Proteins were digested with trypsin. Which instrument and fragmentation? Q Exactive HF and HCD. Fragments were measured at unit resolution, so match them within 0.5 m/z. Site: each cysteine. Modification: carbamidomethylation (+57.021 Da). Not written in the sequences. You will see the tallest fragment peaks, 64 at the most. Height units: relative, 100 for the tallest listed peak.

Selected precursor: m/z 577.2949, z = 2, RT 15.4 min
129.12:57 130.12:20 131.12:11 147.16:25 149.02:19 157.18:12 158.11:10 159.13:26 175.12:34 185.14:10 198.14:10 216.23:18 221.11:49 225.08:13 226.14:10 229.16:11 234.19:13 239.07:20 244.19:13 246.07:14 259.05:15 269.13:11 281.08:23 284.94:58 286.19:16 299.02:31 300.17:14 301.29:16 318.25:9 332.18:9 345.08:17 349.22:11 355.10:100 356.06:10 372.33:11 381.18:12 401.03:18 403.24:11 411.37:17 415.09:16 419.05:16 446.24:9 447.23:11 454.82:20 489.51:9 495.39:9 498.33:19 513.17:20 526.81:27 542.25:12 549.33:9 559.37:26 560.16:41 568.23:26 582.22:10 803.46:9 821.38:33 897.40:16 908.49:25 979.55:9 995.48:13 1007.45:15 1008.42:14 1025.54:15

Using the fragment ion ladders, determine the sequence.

The 2+ precursor ion, m/z 577.2949, has neutral mass 1152.575 Da.

y series | from C-terminus | start H2O + H+ (19.018):
y1 147.16: +128.14 = K/Q
y2 234.19: +87.03 = S
y3 381.18: +146.99 = F
y4 495.39: +114.21 = N
y5 582.22: +86.83 = S
y 897.40: +315.18 = a gap consistent with E + W
y 1025.54: +128.14 = K/Q
Whole peptide (MH+) minus the last y ion: 128.04 = K/Q

From a start of one proton (1.007), the b ions read from the N-terminal end:
b 372.33: +371.32 = a gap of unknown composition
b 1007.45: +635.12 = a gap of unknown composition
Step from the final b ion to the whole peptide (MH+ - H2O): 128.12 = K/Q

Joining the ladders at b 372.33 and y 897.40: 115.14 = D
Joining the ladders at b 372.33 and y 582.22: 200.04 = a gap consistent with A + E, or L/I + S, or T + V

These steps get as far as (K/Q)(K/Q)D[200.04 Da]SNFS(K/Q), leaving the gaps open.

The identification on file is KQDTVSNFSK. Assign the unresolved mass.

The gap of 200.04 is TV, calculated 200.116.
Calculated mass 1152.578 Da; observed 1152.575 Da.

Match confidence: 0.99
Interpreted peaks: 355.10 = b3-NH3, 129.12 = y1-H2O, 568.23 = prec-H2O^2, 147.16 = y1, 239.07 = b2-H2O, 897.40 = y8, 1025.54 = y9, 1007.45 = b9, 234.19 = y2, 381.18 = y3, 372.33 = b3, 229.16 = a2, 356.06 = b3-NH3 M+1, 582.22 = y5, 495.39 = y4